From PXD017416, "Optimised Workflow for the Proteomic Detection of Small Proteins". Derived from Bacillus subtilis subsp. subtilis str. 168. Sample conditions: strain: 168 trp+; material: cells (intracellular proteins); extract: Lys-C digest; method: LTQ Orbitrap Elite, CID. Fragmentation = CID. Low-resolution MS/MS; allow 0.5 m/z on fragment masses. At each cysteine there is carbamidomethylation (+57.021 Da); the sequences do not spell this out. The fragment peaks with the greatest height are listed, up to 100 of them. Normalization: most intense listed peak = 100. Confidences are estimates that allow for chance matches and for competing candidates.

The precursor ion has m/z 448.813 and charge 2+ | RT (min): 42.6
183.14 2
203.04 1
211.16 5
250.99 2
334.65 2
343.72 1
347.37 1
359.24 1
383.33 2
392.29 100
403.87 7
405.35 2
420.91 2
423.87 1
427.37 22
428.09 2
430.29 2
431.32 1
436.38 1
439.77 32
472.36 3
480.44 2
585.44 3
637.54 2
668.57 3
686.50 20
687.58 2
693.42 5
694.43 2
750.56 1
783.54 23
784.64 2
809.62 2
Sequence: IPTLLVLK
Match probability: 99%
Calculated monoisotopic mass: 895.6106 Da
Matched intensity: 76%
Cleavages seen: 6 of 7
Neutral mass: 895.611 Da
Peptide ends: one end was not made by the enzyme
Residues whose order the peaks leave open: V6-L7
Peaks accounted for: [(392.29, "y7^2"), (439.77, "parent-H2O^2"), (783.54, "y7"), (686.50, "y6"), (211.16, "b2"), (585.44, "y5"), (472.36, "y4"), (668.57, "y6-H2O"), (383.33, "y7-H2O^2"), (183.14, "a2"), (784.64, "y7 isotope"), (687.58, "y6 isotope"), (750.56, "b7"), (359.24, "y3")]